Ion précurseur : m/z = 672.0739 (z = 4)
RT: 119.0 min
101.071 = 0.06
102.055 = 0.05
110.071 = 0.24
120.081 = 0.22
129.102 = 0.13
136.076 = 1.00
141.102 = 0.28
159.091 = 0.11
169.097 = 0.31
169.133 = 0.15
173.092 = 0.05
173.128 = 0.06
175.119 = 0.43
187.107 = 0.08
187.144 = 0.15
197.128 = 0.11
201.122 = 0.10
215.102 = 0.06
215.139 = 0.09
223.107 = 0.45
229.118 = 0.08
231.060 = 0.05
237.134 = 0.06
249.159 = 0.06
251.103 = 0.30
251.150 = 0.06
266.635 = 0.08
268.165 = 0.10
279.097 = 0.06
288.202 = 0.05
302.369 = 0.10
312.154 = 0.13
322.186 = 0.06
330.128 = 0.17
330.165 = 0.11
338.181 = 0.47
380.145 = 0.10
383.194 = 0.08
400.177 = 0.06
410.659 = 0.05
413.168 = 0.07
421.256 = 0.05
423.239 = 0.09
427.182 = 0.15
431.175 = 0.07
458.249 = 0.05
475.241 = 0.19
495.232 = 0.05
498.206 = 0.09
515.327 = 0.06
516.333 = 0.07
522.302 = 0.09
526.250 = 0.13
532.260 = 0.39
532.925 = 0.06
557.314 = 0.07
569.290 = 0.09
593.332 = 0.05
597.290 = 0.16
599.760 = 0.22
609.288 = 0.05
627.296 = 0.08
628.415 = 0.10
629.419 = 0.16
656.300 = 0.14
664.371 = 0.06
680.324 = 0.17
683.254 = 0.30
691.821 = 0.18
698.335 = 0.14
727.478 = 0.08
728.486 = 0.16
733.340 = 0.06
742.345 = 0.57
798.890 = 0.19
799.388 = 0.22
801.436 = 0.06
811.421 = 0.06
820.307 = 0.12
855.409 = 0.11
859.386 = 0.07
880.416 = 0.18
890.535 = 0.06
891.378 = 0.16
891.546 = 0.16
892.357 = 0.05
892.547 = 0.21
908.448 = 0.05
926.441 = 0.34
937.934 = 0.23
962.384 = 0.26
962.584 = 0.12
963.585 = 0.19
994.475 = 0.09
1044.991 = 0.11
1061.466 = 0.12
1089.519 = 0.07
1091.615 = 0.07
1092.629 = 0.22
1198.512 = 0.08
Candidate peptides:
1) APVDDVTLDYLTALHVAAHC[+47.9847]GHYR (90%)
Theoretical neutral mass: 2684.2653 Da; Share of listed intensity explained: 73%; Bonds covered: 20 of 23; Neutral mass: 2684.266 Da
Ions assigned:
* 110.07 = immonium H
* 136.08 = immonium Y
* 141.10 = a2
* 169.10 = b2
* 169.13 = int PV-CO
* 173.09 = int TA
* 173.13 = int VT-CO
* 175.12 = y1
* 187.11 = int VD-CO
* 187.14 = int TL-CO
* 197.13 = int PV
* 201.12 = int VT
* 215.10 = int VD
* 215.14 = int TL
* 229.12 = int LD
* 231.06 = int DD
* 237.13 = int HV
* 251.10 = int DY-CO
* 251.15 = int LH
* 266.64 = y4++
* 268.17 = b3
* 279.10 = int DY
* 312.15 = int PVD
* 322.19 = int ALH
* 330.13 = int VDD
* 330.17 = int TLD
* 338.18 = y2
* 383.19 = b4
* 400.18 = y10+++
* 410.66 = y6++
* 421.26 = int ALHV
* 423.24 = int TALH
* 427.18 = int PVDD
* 431.18 = int DDVT
* 475.24 = y3
* 495.23 = y13+++
* 526.25 = int PVDDV
* 532.26 = y4
* 532.93 = y14+++
* 569.29 = a6
* 597.29 = b6
* 599.76 = y10++
* 627.30 = int PVDDVT
* 656.30 = y11++
* 680.32 = b7-H2O
* 683.25 = y5
* 691.82 = y12++
* 698.34 = b7
* 733.34 = y13-H2O++
* 742.35 = y13++
* 798.89 = y14++
* 799.39 = y14++ isotope
* 811.42 = b8
* 820.31 = y6
* 880.42 = y15++
* 908.45 = b9-H2O
* 926.44 = b9
* 937.93 = y16++
* 962.38 = y8
* 994.48 = y17++
* 1044.99 = y18++
* 1061.47 = y9
* 1089.52 = b10
* 1198.51 = y10

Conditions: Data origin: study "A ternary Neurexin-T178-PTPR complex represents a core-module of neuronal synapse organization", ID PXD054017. Species in the dataset: Mus musculus and Rattus norvegicus. Digestion was done with trypsin. Fragmented by HCD.